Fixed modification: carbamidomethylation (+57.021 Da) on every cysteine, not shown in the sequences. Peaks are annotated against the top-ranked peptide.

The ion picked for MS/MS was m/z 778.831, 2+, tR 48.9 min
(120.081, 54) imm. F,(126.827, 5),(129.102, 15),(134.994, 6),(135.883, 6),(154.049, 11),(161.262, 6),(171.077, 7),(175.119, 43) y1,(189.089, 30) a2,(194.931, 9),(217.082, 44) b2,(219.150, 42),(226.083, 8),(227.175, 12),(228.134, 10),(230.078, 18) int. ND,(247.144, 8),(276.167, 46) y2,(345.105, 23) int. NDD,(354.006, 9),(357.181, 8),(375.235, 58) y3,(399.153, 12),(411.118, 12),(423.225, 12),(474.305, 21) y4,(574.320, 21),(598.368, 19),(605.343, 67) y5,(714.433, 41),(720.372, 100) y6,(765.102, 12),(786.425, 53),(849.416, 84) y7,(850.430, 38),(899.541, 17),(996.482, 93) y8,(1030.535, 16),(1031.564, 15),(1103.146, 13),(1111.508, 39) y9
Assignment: SENDDFEDMVVTR
Confidence: secure, 99%
Modifications: none
Organism: Homo sapiens
Residues the ladder does not order: S1-E2, N3-D4

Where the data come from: Species sampled: Homo sapiens. Ion dissociation was performed by HCD.